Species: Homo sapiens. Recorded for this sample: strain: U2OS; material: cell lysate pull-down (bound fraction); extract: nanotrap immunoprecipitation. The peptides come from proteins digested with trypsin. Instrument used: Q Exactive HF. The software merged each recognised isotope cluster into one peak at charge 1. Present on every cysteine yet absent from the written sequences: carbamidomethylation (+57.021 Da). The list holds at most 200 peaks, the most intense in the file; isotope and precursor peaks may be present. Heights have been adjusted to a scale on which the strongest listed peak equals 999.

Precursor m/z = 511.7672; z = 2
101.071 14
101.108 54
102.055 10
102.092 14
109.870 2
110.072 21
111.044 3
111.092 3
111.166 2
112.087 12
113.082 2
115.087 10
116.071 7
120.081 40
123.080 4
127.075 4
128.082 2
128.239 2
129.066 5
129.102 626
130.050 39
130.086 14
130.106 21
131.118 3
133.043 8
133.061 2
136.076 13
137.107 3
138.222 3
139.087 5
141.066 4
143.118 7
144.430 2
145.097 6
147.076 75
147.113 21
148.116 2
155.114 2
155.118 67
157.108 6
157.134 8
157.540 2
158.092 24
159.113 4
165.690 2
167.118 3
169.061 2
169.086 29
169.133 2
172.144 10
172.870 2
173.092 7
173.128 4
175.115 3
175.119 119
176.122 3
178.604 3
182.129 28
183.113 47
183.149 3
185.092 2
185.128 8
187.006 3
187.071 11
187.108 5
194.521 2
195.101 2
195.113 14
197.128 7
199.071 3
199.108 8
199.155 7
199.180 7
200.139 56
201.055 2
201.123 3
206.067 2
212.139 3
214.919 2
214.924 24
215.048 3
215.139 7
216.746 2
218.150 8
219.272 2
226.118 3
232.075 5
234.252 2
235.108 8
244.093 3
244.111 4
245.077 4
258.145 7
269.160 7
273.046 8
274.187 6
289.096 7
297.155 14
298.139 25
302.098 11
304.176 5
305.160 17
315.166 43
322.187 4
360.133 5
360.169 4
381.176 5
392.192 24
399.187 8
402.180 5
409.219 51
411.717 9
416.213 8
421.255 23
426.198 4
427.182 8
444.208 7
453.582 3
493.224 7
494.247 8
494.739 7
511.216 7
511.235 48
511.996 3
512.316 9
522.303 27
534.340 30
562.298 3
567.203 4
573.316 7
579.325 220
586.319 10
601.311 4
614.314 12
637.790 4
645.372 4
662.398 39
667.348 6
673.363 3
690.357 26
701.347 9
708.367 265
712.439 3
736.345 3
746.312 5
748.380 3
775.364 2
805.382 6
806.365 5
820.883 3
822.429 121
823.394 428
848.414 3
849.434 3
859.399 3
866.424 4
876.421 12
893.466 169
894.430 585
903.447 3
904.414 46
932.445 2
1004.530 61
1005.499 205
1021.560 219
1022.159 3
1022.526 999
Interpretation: KADEGISFR
Confidence: almost certain, 99%
Modifications: none; Chemical formula: C44H71N13O15; Error: +0.6 ppm; Explained intensity: 58%; Bonds covered: 8 of 8; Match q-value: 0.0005; Source protein: Peroxiredoxin-1 (PRDX1, Q06830); Residues: 120-128; Neutral mass: 1021.520 Da; Order taken from the database: none
Assigned peaks: [(101.108, "a1"), (102.055, "immonium E"), (112.087, "immonium R-17"), (120.081, "immonium F"), (157.108, "y1-18"), (158.092, "y1-17"), (172.144, "a2"), (173.128, "internal-IS-28"), (175.119, "y1"), (176.122, "y1 isotope"), (182.129, "b2-18"), (183.113, "b2-17"), (187.071, "internal-AD"), (200.139, "b2"), (201.123, "internal-IS"), (235.108, "internal-SF"), (245.077, "internal-DE"), (258.145, "internal-GIS"), (297.155, "b3-18"), (298.139, "b3-17"), (302.098, "internal-DEG"), (304.176, "y2-18"), (305.160, "y2-17"), (315.166, "b3"), (322.187, "y2"), (392.192, "y3-17"), (409.219, "y3"), (416.213, "a4"), (426.198, "b4-18"), (427.182, "b4-17"), (444.208, "b4"), (522.303, "y4"), (562.298, "y5-17"), (579.325, "y5"), (586.319, "a6"), (614.314, "b6"), (690.357, "y6-18"), (701.347, "b7"), (708.367, "y6"), (805.382, "y7-18"), (806.365, "y7-17"), (823.394, "y7"), (848.414, "b8"), (876.421, "y8-18"), (894.430, "y8"), (1022.526, "p")]